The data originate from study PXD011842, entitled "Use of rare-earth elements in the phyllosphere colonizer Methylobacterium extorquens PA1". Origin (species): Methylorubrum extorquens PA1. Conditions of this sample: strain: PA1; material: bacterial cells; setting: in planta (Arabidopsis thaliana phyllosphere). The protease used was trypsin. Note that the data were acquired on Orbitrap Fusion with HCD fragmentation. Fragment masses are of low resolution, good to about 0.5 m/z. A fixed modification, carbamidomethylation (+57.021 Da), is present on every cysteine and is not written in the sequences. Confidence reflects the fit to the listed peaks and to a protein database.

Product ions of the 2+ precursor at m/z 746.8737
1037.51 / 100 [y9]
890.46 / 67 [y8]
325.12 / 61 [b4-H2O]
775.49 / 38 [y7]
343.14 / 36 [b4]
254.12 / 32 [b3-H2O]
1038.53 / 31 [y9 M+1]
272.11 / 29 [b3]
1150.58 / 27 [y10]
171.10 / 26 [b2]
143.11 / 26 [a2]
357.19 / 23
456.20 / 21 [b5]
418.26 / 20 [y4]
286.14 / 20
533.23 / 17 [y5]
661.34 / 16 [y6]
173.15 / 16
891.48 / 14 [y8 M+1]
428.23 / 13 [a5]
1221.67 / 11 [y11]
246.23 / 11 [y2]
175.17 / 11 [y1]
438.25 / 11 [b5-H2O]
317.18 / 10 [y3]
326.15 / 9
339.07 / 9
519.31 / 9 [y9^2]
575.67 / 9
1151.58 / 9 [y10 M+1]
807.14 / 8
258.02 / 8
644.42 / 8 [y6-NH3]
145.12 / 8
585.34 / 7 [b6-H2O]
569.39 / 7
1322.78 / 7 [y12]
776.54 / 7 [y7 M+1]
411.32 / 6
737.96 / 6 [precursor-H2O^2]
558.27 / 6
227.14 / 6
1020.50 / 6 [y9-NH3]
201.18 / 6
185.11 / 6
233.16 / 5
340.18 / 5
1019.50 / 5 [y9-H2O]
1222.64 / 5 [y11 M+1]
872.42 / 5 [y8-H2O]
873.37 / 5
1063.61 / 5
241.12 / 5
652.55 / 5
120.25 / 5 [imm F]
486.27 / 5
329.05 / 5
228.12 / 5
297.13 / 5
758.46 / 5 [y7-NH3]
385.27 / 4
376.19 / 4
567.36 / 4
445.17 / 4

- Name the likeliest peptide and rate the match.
  AVTALFDNQDTAAR
Match confidence: very strong

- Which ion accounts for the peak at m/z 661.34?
  The peak at m/z 661.34 is y6: the last 6 residues (QDTAAR), charge 1+.

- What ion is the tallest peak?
  m/z 1037.51 is y9: the last 9 residues (FDNQDTAAR), charge 1+.